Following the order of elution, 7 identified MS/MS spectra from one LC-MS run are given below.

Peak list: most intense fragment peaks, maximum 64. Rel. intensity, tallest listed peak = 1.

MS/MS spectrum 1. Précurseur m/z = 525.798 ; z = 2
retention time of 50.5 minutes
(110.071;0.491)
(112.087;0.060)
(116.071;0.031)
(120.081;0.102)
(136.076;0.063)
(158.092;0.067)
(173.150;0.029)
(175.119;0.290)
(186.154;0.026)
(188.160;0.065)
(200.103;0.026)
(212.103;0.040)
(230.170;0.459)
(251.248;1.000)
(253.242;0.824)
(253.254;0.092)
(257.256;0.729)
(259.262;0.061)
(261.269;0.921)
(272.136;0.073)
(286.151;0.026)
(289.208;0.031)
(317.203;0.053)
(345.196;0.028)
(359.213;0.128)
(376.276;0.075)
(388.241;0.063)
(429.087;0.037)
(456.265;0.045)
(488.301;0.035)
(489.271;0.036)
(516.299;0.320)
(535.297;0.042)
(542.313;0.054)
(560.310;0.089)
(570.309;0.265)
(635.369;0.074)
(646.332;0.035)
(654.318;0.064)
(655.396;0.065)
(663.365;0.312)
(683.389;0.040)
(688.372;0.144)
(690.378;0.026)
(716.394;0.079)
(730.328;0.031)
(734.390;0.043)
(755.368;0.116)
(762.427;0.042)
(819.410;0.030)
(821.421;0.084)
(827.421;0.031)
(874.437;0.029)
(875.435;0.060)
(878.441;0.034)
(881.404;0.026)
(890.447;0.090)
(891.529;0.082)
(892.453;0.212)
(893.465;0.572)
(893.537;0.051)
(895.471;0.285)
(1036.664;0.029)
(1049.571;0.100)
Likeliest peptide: [TMT6plex]-SAQFVNR
Certainty: confident
Other candidates: -
Mods: a TMT 6/10/11-plex tag on the N-terminus
Intensity explained: 22%
Backbone bonds with an ion: 6 of 6
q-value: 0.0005
Order taken from the database: none
Annotated peaks:
- y1, 175.119
- y4, 535.297
- y6, 734.390
- b1, 317.203
- b2, 388.241
- b3, 516.299
- b4, 663.365
- b5, 762.427
- y1-NH3, 158.092
- y2-NH3, 272.136
- b4-NH3, 646.332
- a1, 289.208
- a3, 488.301
- a4, 635.369
- imm(R-NH3), 112.087
- imm(F), 120.081
- intact tag, 230.170

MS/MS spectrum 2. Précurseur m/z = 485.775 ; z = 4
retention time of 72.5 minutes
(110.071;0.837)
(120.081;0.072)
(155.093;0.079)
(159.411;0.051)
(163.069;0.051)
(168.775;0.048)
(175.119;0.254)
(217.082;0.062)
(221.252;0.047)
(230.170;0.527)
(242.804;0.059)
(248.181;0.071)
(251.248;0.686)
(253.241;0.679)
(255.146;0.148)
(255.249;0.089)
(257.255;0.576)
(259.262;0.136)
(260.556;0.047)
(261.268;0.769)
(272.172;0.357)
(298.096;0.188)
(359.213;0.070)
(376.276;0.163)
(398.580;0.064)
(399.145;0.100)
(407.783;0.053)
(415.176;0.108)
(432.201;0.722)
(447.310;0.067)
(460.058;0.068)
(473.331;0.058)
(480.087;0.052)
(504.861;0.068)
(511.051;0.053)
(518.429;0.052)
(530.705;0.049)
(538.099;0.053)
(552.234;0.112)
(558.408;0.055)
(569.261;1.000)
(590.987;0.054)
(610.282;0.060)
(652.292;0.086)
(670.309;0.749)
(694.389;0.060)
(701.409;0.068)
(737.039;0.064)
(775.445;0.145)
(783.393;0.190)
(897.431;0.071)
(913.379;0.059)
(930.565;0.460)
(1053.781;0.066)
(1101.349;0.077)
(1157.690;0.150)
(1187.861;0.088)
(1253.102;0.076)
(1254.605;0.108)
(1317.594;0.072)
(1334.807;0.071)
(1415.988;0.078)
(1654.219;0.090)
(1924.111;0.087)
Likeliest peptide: [TMT6plex]-K[TMT6plex]VEDINLTHC[Carbamidomethyl]PR
Certainty: confident
Other candidates: -
Mods: a TMT 6/10/11-plex tag on the N-terminus, a TMT 6/10/11-plex tag on K1 and carbamidomethylation on C10
Intensity explained: 51%
Backbone bonds with an ion: 8 of 11
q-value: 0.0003
Order taken from the database: K1-D4
Annotated peaks:
- y1, 175.119
- y2, 272.172
- y3, 432.201
- y4, 569.261
- y5, 670.309
- y6, 783.393
- y7, 897.431
- b4, 930.565
- b6, 1157.690
- y2-NH3, 255.146
- y3-NH3, 415.176
- y4-NH3, 552.234
- y5-H2O, 652.292
- int. HC[Carbamidomethyl], 298.096
- int. THC[Carbamidomethyl], 399.145
- imm(H), 110.071
- intact tag, 230.170

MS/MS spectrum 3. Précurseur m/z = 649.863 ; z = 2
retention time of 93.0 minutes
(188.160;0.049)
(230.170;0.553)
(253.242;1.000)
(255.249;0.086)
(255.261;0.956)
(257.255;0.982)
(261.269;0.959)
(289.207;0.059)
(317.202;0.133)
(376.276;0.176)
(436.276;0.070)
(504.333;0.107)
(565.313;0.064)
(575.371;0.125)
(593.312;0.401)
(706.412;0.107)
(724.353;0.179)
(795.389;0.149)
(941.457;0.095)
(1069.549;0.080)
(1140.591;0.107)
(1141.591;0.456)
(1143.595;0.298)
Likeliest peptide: [TMT6plex]-SFEMAQK[TMT6plex]
Certainty: confident
Other candidates: -
Mods: a TMT 6/10/11-plex tag on the N-terminus and a TMT 6/10/11-plex tag on K7
Intensity explained: 30%
Backbone bonds with an ion: 5 of 6
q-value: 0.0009
Order taken from the database: F2-E3
Annotated peaks:
- y1, 376.276
- y2, 504.333
- y3, 575.371
- y4, 706.412
- b1, 317.202
- b3, 593.312
- b4, 724.353
- b5, 795.389
- a1, 289.207
- a2, 436.276
- a3, 565.313
- intact tag, 230.170

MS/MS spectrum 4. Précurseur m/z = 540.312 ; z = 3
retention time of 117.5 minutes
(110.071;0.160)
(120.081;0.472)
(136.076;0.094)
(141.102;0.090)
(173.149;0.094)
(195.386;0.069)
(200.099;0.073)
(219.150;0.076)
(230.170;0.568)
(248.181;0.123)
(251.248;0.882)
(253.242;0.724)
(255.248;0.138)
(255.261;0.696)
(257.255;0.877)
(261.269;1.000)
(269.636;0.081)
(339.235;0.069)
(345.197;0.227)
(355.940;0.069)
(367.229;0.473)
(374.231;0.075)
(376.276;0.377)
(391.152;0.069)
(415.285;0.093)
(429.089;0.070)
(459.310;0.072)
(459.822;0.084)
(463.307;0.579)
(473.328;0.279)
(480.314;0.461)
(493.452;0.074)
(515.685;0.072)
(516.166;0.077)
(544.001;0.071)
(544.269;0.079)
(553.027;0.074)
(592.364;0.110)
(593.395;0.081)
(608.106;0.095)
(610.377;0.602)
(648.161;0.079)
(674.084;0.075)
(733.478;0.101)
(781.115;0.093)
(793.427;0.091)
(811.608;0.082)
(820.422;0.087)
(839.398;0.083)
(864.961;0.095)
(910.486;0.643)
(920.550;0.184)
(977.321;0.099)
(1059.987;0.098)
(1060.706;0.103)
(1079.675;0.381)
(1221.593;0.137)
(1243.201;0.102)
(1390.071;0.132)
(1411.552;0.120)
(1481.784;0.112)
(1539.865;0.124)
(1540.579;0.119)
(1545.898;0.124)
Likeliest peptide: [TMT6plex]-HLIDSDVFSK[TMT6plex]
Certainty: confident
Other candidates: -
Mods: a TMT 6/10/11-plex tag on the N-terminus and a TMT 6/10/11-plex tag on K10
Intensity explained: 33%
Backbone bonds with an ion: 7 of 9
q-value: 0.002
Order taken from the database: D4-D6
Annotated peaks:
- y1, 376.276
- y2, 463.307
- y3, 610.377
- b1, 367.229
- b2, 480.314
- b3, 593.395
- b6, 910.486
- y3-H2O, 592.364
- a1, 339.235
- imm(H), 110.071
- imm(F), 120.081
- intact tag, 230.170

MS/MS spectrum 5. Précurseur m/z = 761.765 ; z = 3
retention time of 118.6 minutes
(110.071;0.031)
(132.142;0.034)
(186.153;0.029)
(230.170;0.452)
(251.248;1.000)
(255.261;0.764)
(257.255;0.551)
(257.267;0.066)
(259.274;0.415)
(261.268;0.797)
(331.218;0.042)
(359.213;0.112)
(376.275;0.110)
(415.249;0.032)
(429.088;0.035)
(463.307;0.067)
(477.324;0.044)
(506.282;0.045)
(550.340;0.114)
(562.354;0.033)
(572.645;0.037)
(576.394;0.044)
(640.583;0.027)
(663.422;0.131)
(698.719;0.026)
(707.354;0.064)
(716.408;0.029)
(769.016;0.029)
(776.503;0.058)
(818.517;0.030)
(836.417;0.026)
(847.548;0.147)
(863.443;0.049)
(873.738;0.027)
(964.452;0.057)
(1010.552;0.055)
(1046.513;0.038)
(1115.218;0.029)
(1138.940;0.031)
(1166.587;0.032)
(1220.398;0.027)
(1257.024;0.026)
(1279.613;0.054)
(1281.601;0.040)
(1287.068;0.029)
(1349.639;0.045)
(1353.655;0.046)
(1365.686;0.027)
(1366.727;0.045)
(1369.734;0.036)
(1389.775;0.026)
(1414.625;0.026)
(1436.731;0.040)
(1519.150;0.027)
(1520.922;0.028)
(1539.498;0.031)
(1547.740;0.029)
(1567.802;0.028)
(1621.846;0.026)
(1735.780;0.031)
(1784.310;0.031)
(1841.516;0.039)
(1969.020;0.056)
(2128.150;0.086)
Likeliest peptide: [TMT6plex]-EFSNQEK[TMT6plex]DAILSSK[TMT6plex]
Certainty: probable
Other candidates: -
Mods: a TMT 6/10/11-plex tag on the N-terminus, a TMT 6/10/11-plex tag on K7 and a TMT 6/10/11-plex tag on K14
Intensity explained: 22%
Backbone bonds with an ion: 10 of 13
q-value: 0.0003
Order taken from the database: S3-N4, Q5-E6, K7-D8
Annotated peaks:
- y1, 376.275
- y2, 463.307
- y3, 550.340
- y4, 663.422
- y5, 776.503
- y6, 847.548
- b1, 359.213
- b2, 506.282
- b4, 707.354
- b6, 964.452
- b8, 1436.731
- a1, 331.218
- intact tag, 230.170

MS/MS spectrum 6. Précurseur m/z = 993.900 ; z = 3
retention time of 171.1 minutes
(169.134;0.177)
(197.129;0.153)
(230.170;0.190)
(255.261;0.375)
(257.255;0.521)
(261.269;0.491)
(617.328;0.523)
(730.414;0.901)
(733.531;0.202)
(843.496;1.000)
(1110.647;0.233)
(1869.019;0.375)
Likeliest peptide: [TMT6plex]-QC[Carbamidomethyl]VIIPVAPVYDAYAEEVK[TMT6plex]K[TMT6plex]
Certainty: probable
Other candidates: -
Mods: a TMT 6/10/11-plex tag on the N-terminus, carbamidomethylation on C2, a TMT 6/10/11-plex tag on K19 and a TMT 6/10/11-plex tag on K20
Intensity explained: 66%
Backbone bonds with an ion: 5 of 19
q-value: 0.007
Order taken from the database: Q1-V3, P6-A8, P9-V18
Annotated peaks:
- y2, 733.531
- b3, 617.328
- b4, 730.414
- b5, 843.496
- b8, 1110.647
- int. PV-CO, 169.134
- int. PV, 197.129
- intact tag, 230.170

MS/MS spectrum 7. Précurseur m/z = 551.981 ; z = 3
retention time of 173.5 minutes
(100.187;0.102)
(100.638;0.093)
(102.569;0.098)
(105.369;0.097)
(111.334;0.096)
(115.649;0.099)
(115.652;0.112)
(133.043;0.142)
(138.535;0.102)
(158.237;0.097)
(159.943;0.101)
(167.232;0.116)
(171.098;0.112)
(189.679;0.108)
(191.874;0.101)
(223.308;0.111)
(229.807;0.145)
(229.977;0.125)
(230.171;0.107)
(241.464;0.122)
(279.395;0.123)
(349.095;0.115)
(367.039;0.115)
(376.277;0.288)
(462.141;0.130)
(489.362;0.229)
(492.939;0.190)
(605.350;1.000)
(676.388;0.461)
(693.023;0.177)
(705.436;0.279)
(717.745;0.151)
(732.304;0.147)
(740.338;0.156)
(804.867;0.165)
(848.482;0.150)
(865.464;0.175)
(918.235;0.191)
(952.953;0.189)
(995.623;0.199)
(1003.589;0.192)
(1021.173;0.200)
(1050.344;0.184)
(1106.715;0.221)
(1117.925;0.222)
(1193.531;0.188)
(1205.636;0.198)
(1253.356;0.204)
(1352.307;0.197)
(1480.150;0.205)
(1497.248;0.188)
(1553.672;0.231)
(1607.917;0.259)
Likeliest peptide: [TMT6plex]-LFDAIC[Carbamidomethyl]SEIK[TMT6plex]
Certainty: confident
Other candidates: -
Mods: a TMT 6/10/11-plex tag on the N-terminus, carbamidomethylation on C6 and a TMT 6/10/11-plex tag on K10
Intensity explained: 28%
Backbone bonds with an ion: 6 of 9
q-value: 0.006
Order taken from the database: L1-D3, S7-E8
Annotated peaks:
- y1, 376.277
- y2, 489.362
- y4, 705.436
- y5, 865.464
- b3, 605.350
- b4, 676.388
- imm(C(cam)), 133.043
- intact tag, 230.171

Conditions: The biological source of the sample is Mytilus galloprovincialis. Sample conditions: run type: fraction series; material: gills; mixed conditions: control, solvent control (acetone) and TDCPP 10 µg/L at 7 and 28 days; extract: high pH reversed-phase peptide fraction; fraction: fraction 5. Digested with trypsin. The experiment used LTQ Orbitrap Elite as its mass spectrometer.